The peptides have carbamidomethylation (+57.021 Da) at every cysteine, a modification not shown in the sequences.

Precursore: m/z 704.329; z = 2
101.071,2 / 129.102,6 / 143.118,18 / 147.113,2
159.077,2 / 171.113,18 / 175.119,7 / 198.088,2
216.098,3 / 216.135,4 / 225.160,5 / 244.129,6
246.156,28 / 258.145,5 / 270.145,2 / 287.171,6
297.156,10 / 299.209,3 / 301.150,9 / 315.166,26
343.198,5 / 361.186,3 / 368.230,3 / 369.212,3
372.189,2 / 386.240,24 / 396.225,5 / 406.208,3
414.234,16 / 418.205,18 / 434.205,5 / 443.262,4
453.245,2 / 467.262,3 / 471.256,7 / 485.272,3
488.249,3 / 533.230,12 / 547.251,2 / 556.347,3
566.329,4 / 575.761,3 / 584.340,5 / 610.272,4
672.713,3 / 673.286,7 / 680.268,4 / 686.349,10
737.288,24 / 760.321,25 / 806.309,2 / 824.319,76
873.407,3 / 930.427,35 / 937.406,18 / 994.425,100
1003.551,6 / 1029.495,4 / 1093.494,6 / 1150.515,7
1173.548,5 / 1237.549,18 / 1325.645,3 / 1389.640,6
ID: VASGVGISGM(+15.99)N(+0.98)GDAR
Match confidence: 99%
Mods: oxidation on M10 and deamidation on N11 | Cleavages seen: 13 of 14 | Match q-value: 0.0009 | Residues the ladder does not order: V1-A2
Peak labels: 143.118 a2, 159.077 int AS, 171.113 b2, 175.119 y1, 198.088 int ASG-H2O, 216.098 int ASG, 244.129 int SGV, 246.156 y2, 258.145 b3, 287.171 a4, 297.156 b4-H2O, 301.150 int SGVG, 315.166 b4, 361.186 y3, 386.240 a5, 396.225 b5-H2O, 414.234 b5, 418.205 y4, 443.262 a6, 453.245 b6-H2O, 471.256 b6, 533.230 y5, 547.251 y11++, 556.347 a7, 566.329 b7-H2O, 575.761 y12++, 584.340 b7, 610.272 y13-H2O++, 673.286 y7-CH4SO, 680.268 y6, 737.288 y7, 760.321 y8-CH4SO, 806.309 y8-H2O, 824.319 y8, 873.407 y9-CH4SO, 930.427 y10-CH4SO, 937.406 y9, 994.425 y10, 1029.495 y11-CH4SO, 1093.494 y11, 1150.515 y12, 1173.548 y13-CH4SO, 1237.549 y13

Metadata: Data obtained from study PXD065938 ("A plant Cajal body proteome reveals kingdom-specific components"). Sampled organism(s): Nicotiana benthamiana. Recorded for this sample: material: leaf nuclear fractions and isolated Cajal bodies; extract: fluorescence-activated sorted nuclei and particles, crosslink reversed; method: label-free, Orbitrap Exploris 480, top20 HCD; pooled peak list. Enzyme: trypsin. Processing: isotope clusters collapsed and converted to charge 1; other peaks left as measured.